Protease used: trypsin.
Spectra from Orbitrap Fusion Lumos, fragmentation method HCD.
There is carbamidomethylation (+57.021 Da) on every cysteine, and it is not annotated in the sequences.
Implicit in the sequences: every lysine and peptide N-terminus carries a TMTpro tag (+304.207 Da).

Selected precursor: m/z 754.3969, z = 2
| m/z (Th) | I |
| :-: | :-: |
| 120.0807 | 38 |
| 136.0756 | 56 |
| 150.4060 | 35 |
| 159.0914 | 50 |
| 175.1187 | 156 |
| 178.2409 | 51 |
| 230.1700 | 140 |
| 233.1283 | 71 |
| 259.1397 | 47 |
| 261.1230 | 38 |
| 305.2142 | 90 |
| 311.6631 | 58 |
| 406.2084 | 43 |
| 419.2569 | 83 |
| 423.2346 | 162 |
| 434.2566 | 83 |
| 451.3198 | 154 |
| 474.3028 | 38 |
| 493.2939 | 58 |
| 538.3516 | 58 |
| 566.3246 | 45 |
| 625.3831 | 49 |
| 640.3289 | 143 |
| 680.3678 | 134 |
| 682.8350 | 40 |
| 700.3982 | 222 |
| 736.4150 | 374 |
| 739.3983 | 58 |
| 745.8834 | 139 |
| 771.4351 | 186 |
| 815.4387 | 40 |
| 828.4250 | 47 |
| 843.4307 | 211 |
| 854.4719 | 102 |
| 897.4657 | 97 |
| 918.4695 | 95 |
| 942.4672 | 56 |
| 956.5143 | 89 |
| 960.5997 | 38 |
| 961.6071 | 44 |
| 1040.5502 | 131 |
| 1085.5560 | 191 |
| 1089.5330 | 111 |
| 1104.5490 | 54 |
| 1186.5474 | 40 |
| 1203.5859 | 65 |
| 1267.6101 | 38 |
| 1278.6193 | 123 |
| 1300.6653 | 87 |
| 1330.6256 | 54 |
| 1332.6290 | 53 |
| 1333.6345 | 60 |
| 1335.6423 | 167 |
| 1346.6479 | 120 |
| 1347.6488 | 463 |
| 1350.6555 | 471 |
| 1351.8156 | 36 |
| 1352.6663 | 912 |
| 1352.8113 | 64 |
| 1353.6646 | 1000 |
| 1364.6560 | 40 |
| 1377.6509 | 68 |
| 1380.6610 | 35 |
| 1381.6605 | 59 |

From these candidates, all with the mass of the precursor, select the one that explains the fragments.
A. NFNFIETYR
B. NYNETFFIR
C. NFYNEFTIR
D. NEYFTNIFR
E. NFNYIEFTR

Chosen: E (NFNYIEFTR). Matches among the b and y ions: 7 for A, 3 for B, 6 for C, 3 for D and 11 for E.

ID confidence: 0.99
Annotation: 120.08 immonium F; 136.08 immonium Y; 175.12 y(1); 259.14 y(2)-NH3; 305.21 whole tag; 406.21 y(3)-NH3; 419.26 b(1); 423.23 y(3); 566.32 b(2); 680.37 b(3); 745.88 prec-NH3²⁺; 815.44 a(4); 828.43 y(6); 843.43 b(4); 942.47 y(7); 956.51 b(5); 1085.56 b(6); 1089.53 y(8)